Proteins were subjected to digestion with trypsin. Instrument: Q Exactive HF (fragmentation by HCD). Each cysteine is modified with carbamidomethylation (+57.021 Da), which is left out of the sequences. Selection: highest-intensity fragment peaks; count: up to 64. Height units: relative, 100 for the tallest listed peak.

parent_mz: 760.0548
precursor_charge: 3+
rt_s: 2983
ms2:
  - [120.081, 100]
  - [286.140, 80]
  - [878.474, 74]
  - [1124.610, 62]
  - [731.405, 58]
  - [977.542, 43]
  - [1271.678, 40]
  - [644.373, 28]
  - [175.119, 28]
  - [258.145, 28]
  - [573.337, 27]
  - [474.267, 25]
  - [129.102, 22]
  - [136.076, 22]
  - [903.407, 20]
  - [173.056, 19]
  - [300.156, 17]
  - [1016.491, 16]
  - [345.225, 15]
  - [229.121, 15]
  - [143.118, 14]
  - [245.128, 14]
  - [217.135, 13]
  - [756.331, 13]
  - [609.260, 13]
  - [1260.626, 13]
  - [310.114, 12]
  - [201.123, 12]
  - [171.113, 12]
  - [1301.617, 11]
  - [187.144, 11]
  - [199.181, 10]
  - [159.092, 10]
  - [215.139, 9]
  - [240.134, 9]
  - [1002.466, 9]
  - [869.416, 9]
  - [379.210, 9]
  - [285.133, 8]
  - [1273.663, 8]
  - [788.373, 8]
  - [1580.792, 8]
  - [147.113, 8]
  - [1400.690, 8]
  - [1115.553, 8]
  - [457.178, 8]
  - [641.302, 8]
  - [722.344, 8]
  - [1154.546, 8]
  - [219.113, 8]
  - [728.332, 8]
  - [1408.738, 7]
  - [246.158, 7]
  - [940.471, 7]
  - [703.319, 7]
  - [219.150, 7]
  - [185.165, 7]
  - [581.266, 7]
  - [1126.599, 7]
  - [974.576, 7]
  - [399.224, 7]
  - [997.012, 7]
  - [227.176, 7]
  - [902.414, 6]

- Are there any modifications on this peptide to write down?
  None to report.

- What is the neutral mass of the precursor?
  By the relation M = (m/z − 1.00728) × 3, M is 2277.143 Da.

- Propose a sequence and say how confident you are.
  DGLLDALGDHFFVFSAVEVAR (very high, 99%)

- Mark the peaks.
  y(1) 175.119, y(2) 246.158, y(3) 345.225, y(4) 474.267, y(5) 573.337, y(6) 644.373, y(7) 731.405, y(8) 878.474, y(9) 977.542, y(10) 1124.610, y(11) 1271.678, y(12) 1408.738, y(14) 1580.792, y(17)++ 940.471, y(18)++ 997.012, b(2) 173.056, b(3) 286.140, b(4) 399.224, b(11) 1154.546, b(12) 1301.617, b(13) 1400.690, y(4)-NH3++ 229.121, a(3) 258.145, int GL-CO 143.118, int GL 171.113, int LL-CO 199.181, int LL 227.176, int HF 285.133, int LDA 300.156, int GDH 310.114, F immonium 120.081